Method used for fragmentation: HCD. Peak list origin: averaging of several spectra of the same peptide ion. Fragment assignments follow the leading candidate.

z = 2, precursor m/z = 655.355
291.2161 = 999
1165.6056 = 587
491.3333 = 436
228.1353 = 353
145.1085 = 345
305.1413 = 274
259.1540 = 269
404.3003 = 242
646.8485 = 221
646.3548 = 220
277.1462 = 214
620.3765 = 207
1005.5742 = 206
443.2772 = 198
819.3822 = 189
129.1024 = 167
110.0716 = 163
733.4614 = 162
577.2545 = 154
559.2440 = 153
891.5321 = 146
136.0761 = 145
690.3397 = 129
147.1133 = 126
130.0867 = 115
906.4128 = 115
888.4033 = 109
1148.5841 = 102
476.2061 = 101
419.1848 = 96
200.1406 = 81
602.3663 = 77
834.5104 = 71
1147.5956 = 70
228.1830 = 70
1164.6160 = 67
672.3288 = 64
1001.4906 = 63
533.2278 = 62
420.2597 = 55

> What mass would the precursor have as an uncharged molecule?
1308.695 Da = 2 × (m/z − 1.00728).

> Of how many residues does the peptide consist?
A total of 9 residues.

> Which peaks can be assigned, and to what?
y1 (291.2161), y2 (404.3003), y3 (491.3333), y4 (620.3765), y5 (733.4614), y6 (834.5104), y7 (891.5321), y8 (1005.5742), b1 (305.1413), b2 (419.1848), b3 (476.2061), b4 (577.2545), b5 (690.3397), b6 (819.3822), b7 (906.4128), y4-H2O (602.3663), b4-H2O (559.2440), b5-H2O (672.3288), b7-H2O (888.4033), b8-H2O (1001.4906), a1 (277.1462), precursor-H2O²⁺ (646.3548), precursor-NH3²⁺ (646.8485), tag ion (145.1085)

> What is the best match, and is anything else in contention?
{"[+144.1021]-C[+57.0215]NGTLESIK[+144.1021]": "99%"}

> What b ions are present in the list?
b1, b2, b3, b4, b5, b6 and b7.